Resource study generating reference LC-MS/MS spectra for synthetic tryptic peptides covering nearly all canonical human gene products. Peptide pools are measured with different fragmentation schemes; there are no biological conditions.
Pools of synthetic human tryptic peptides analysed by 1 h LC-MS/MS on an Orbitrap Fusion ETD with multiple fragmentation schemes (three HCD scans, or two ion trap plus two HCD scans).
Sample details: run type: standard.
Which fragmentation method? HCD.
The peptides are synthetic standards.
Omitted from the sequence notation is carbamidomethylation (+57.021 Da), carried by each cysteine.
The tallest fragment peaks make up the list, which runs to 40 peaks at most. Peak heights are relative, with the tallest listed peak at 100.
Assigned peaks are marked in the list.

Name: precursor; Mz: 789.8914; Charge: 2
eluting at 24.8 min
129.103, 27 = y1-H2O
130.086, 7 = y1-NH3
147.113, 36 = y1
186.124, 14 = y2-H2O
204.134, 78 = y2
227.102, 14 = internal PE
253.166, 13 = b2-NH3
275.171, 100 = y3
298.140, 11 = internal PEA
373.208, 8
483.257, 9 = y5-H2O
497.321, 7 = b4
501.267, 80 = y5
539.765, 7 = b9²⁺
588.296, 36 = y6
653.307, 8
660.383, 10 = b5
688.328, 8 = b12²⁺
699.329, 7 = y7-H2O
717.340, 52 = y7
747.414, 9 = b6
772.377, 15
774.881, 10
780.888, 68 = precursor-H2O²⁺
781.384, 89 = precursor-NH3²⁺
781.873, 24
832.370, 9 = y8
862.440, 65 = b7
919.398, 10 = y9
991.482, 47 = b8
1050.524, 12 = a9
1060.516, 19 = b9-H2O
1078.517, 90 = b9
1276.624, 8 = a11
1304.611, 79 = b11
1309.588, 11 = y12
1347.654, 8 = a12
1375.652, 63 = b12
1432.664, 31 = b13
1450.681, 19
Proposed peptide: IRLNYSDESPEAGK - 99%
PTMs: none; Elemental formula: C67H107N19O25; Calculated mass: 1577.7686 Da; Precursor mass error: -0.2 ppm; Measured neutral mass: 1577.768 Da